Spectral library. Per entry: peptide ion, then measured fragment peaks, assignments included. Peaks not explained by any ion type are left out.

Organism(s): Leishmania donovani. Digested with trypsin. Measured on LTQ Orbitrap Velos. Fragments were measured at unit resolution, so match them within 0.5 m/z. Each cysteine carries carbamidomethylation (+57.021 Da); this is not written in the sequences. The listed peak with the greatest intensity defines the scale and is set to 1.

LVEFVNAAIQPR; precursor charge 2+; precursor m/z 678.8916
```text
272.1;0.769 y2
342.2;0.129 b3
400.1;1.000 y3
489.3;0.149 b4
513.3;0.702 y4
584.3;0.474 y5
588.3;0.274 b5
756.4;0.161 b7-17
769.5;0.611 y7
773.5;0.117 b7
827.5;0.358 b8-17
844.5;0.339 b8
868.6;0.379 y8
940.5;0.157 b9-17
957.5;0.735 b9
1015.6;0.179 y9
1085.6;0.993 b10
1144.6;0.219 y10
```
How sure: 0.99

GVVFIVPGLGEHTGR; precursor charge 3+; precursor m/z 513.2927
```text
157.0;0.230 b2 or y1-18
175.1;0.213 y1
256.1;0.639 b3
333.3;0.221 y3
375.2;0.469 a4
403.2;1.000 b4
414.0;0.347 y8^2
462.3;0.316 y9^2
516.3;0.234 b5
594.3;0.173 b12-18^2
615.4;0.732 b6
642.3;0.668 y12^2
656.3;0.480 y6
769.4;0.298 b8 or y7
826.5;0.219 y8
923.4;0.334 y9
```
How sure: 0.99

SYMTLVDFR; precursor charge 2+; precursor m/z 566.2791
```text
175.2;0.066 y1
223.0;0.469 a2
251.0;0.243 b2
322.2;0.533 y2
382.2;0.084 b3
437.2;0.437 y3
483.3;0.133 b4
536.3;1.000 y4
578.4;0.250 b5-18
596.3;0.273 b5
649.4;0.365 y5
677.4;0.101 b6-18
695.4;0.192 b6
732.5;0.051 y6-18
750.5;0.537 y6
810.5;0.133 b7
881.6;0.669 y7
```
How sure: 0.90